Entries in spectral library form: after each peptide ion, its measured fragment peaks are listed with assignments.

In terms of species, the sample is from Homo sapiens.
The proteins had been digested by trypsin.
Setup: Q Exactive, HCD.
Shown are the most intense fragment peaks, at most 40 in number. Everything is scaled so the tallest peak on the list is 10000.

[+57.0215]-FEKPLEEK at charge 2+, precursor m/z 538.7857
110.072|1244
120.081|952 <F immonium>
129.103|4226 <y1-H2O>
130.087|1035 <y1-NH3>
132.081|916
147.113|2222 <y1>
149.044|667
167.055|682
167.093|766
175.119|1146
177.103|10000 <a1>
199.180|623
217.692|2062
240.135|1433
249.124|640
258.145|2412 <y2-H2O>
261.122|640
276.155|2379 <y2>
299.061|1726
300.062|2673
301.062|2886
302.061|2336
306.146|4939 <a2>
334.141|2495 <b2>
387.189|620 <y3-H2O>
416.044|902
417.036|1036
418.035|2080
468.284|1017 <int(EKPL)>
516.270|1591
597.332|1195 <y5-H2O>
615.336|5464 <y5>
725.415|681 <y6-H2O>
743.432|5312 <y6>
744.425|854
801.414|1233 <b6>
851.356|670
854.457|620 <y7-H2O>
866.427|669
872.475|2556 <y7>
Confidence: highly likely

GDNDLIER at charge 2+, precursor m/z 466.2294
110.072|538
127.051|3044
129.102|506
145.061|1785 <a2>
158.092|931 <y1-NH3>
173.056|2668 <b2>
175.119|6094 <y1>
202.083|549 <int(DN-CO)>
212.066|406
218.040|867
230.078|2122 <int(DN)>
287.099|487 <b3>
287.135|624 <y2-NH3>
288.203|5088
304.162|5356 <y2>
308.089|2307
343.161|635 <int(NDL)>
363.024|618
363.179|444
367.087|1060
371.239|941
384.114|446 <b4-H2O>
385.101|662 <b4-NH3>
402.127|909 <b4>
413.167|739
417.246|10000 <y3>
433.087|474
434.168|471
448.711|471
452.180|1342
470.190|1667
479.280|606
480.176|428
498.186|438 <b5-NH3>
530.330|5698 <y4>
572.277|654
644.264|5444
645.361|3806 <y5>
742.368|1447 <y6-NH3>
759.402|3481 <y6>
Confidence: almost certain

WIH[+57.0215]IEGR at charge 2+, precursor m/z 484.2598
110.072|1380 <H immonium>
120.081|1386
129.102|844
130.050|1514
136.076|2740
147.076|688
148.061|2952
156.077|3493
159.092|2132 <W immonium>
170.060|669
175.119|1765 <y1>
187.108|1247
207.113|3506
216.098|1324
219.097|1033
227.114|1001
230.077|1048
232.140|1925 <y2>
236.656|1420
255.150|795
258.110|745
272.175|2734 <a2>
308.167|1216
334.678|4346 <y5^2>
374.214|712
391.220|5969 <y6^2>
418.722|701
421.173|845
474.265|857 <y4>
475.746|10000 <parent-NH3^2>
494.249|764 <b3>
508.202|670
569.247|736
575.321|970
615.327|1006
617.297|802
668.345|2968 <y5>
732.322|1298
733.316|1794
781.435|1861 <y6>
Confidence: highly likely

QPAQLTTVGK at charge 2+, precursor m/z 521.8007
120.081|1167
129.102|2447 <y1-H2O>
130.087|1226 <y1-NH3>
147.113|3107 <y1>
181.097|1229
186.124|710 <y2-H2O>
200.103|1512 <int(AQ)>
204.135|3883 <y2>
208.109|1157 <b2-H2O>
209.092|2048 <b2-NH3>
217.997|532
226.119|840 <b2>
233.165|3556
244.129|938
252.135|411
261.160|1388
262.140|10000
294.182|2380
297.155|1256 <b3>
303.203|1183 <y3>
352.690|415
364.718|588 <y7-H2O^2>
375.224|1122
376.187|1377
380.192|535
404.251|1237 <y4>
408.188|1514 <b4-NH3>
409.207|598
505.299|2522 <y5>
512.794|6130 <parent-H2O^2>
618.383|2616 <y6>
704.371|514
722.382|944 <b7-H2O>
729.411|938 <y7-NH3>
746.445|598 <y7>
793.457|402
800.452|551 <y8-NH3>
817.476|1207 <y8>
821.456|799 <b8-H2O>
878.473|684 <b9-H2O>
Confidence: almost certain

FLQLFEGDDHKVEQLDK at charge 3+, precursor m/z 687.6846
120.081|8481 <F immonium>
129.102|917 <y1-H2O>
136.077|719
147.113|1113 <y1>
197.128|680
214.155|1636 <int(LQ-CO)>
217.434|1464
233.165|10000 <a2>
242.150|2119 <int(LQ)>
261.160|2314 <b2>
262.140|1281 <y2>
277.118|668 <int(FE)>
375.170|641
375.223|885 <y3>
389.219|2068 <b3>
431.090|674
488.250|749
498.777|1439 <y8^2>
503.286|642 <y4>
594.956|797
595.628|1042
632.324|1082 <y5>
642.318|1981 <y11^2>
698.336|667
706.836|906 <y12^2>
707.332|1899
731.393|818 <y6>
762.853|635
771.365|984 <b13-NH3^2>
771.856|712 <y13-NH3^2>
780.369|4661 <y13^2>
819.384|656
828.403|872 <y14-NH3^2>
831.476|964
836.910|3289 <y14^2>
859.461|735
883.424|1116
892.432|4004 <y15-NH3^2>
900.939|1255 <y15^2>
996.547|996 <y8>
Confidence: almost certain